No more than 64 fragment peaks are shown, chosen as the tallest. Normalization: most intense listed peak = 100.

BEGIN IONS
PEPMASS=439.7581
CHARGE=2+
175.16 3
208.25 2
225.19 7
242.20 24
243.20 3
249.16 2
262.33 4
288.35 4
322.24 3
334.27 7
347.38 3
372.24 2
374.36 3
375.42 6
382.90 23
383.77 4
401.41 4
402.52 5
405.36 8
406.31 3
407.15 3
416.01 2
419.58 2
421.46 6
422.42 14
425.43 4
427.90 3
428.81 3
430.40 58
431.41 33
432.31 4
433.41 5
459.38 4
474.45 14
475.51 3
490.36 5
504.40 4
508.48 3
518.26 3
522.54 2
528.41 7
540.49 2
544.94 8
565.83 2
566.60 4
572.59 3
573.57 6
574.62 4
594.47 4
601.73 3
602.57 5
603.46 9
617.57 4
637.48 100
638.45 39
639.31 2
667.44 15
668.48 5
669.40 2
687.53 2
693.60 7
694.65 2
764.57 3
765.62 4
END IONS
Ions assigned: 175.16 (y1 +R), 262.33 (y2 +S), 375.42 (y3 +L), 474.45 (y4 +V), 637.48 (y5 +Y), 765.62 (y6 +Q), 242.20 (b2 +LQ), 405.36 (b3 +Y), 504.40 (b4 +V), 617.57 (b5 +L), 225.19 (b2-17), 687.53 (b6-17), 430.40 (precursor-18(2+)), 406.31 (b3 isotope), 475.51 (y4 isotope), 638.45 (y5 isotope)
Top hit: LQYVLSR
Estimated confidence: near certain, 98%
Elemental formula: C40H67N11O11; Theoretical neutral mass: 877.5022 Da; Bond coverage: 6 of 6; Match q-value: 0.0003; Measured neutral mass: 877.502 Da; Order not shown by the fragments: none

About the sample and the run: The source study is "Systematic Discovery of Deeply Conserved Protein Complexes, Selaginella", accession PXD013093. Sample organism: Selaginella moellendorffii. The sample: run type: fraction series; material: green tissue; extract: native protein extract, size exclusion chromatography; fraction: SEC fraction 05. The digesting enzyme was trypsin. MS instrument: Orbitrap Fusion Lumos. The fragment scans are low resolution (about ±0.5 m/z).